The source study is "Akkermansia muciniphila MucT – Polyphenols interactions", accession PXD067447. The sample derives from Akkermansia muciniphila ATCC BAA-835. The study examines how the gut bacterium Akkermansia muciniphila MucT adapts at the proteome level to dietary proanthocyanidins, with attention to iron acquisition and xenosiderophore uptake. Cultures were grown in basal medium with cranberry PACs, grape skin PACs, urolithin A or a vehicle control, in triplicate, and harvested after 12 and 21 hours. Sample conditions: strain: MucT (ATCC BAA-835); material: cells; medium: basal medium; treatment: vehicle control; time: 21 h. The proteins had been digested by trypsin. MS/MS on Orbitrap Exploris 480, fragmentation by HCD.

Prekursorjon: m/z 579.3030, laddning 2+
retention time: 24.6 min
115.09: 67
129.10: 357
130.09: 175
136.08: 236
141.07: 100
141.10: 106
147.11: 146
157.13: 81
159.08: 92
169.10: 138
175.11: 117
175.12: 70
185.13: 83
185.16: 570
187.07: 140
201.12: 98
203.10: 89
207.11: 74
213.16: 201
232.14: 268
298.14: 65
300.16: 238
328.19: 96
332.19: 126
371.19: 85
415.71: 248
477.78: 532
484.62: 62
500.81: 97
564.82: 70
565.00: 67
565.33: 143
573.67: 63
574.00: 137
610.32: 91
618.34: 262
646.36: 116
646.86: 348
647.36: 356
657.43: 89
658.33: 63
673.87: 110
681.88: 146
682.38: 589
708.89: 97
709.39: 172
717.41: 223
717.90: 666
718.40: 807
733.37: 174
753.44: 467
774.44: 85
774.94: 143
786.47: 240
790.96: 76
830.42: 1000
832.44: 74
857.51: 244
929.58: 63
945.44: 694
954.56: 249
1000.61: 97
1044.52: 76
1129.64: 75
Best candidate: LVDPDCQLVR (confidence 99%)
Modified residues: none; Calculated monoisotopic mass: 1156.5910 Da; Precursor error: +0.3 ppm; Bonds covered: 5 of 9; Protein: ATP-dependent 6-phosphofructokinase (pfkA, B2UL30); Location: 339-348; Neutral mass: 1156.591 Da; Order not fixed by the main ion series: L1-V2, C6-V9
What each peak is:
115.09: 67 ?
129.10: 357 ?
130.09: 175 ?
136.08: 236 ?
141.07: 100 ?
141.10: 106 ?
147.11: 146 ?
157.13: 81 ?
159.08: 92 ?
169.10: 138 ?
175.11: 117 ?
175.12: 70 y1
185.13: 83 ?
185.16: 570 a2
187.07: 140 ?
201.12: 98 ?
203.10: 89 ?
207.11: 74 ?
213.16: 201 b2
232.14: 268 ?
298.14: 65 ?
300.16: 238 ?
328.19: 96 b3
332.19: 126 ?
371.19: 85 ?
415.71: 248 y7++
477.78: 532 ?
484.62: 62 ?
500.81: 97 ?
564.82: 70 ?
565.00: 67 ?
565.33: 143 ?
573.67: 63 ?
574.00: 137 ?
610.32: 91 ?
618.34: 262 y5
646.36: 116 ?
646.86: 348 ?
647.36: 356 ?
657.43: 89 ?
658.33: 63 ?
673.87: 110 ?
681.88: 146 ?
682.38: 589 ?
708.89: 97 ?
709.39: 172 ?
717.41: 223 ?
717.90: 666 ?
718.40: 807 ?
733.37: 174 y6
753.44: 467 ?
774.44: 85 ?
774.94: 143 ?
786.47: 240 ?
790.96: 76 ?
830.42: 1000 y7
832.44: 74 ?
857.51: 244 ?
929.58: 63 ?
945.44: 694 y8
954.56: 249 ?
1000.61: 97 ?
1044.52: 76 ?
1129.64: 75 ?